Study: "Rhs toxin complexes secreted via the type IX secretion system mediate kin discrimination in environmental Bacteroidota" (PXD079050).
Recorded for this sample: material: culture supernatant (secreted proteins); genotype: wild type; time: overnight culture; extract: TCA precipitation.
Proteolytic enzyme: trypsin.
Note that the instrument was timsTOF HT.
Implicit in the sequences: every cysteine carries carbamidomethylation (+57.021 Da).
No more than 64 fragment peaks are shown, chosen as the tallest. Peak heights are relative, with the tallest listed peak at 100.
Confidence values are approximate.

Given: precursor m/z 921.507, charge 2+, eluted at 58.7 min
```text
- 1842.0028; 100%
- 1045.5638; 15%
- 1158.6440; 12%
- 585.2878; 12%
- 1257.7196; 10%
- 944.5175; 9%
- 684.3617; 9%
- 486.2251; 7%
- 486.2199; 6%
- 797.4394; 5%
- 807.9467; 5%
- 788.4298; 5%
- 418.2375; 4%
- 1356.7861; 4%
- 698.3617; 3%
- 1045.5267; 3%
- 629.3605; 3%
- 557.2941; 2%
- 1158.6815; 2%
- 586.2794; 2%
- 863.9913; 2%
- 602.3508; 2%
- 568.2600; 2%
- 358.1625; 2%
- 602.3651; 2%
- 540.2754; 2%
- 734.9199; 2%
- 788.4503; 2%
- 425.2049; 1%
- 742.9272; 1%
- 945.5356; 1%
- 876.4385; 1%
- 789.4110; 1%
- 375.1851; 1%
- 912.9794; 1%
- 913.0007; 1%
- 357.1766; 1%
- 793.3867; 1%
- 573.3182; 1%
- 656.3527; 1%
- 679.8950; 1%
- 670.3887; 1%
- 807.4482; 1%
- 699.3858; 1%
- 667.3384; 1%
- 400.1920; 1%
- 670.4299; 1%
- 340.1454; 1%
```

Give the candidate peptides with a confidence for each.
DIEQVVITGVADIAKDR (prob. 0.99)

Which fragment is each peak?
357.1766 (internal-EQV); 358.1625 (b3); 418.2375 (y3); 486.2199 (b4); 557.2941 (a5); 568.2600 (b5-NH3); 585.2878 (b5); 602.3651 (y5); 629.3605 (y12++); 667.3384 (b6-NH3); 670.3887 (y13-NH3++); 684.3617 (b6); 699.3858 (y6-H2O); 742.9272 (y14++); 788.4298 (y7); 797.4394 (b7); 807.4482 (y15++); 863.9913 (y16++); 944.5175 (y9); 1045.5638 (y10); 1158.6440 (y11); 1257.7196 (y12); 1356.7861 (y13); 1842.0028 (precursor)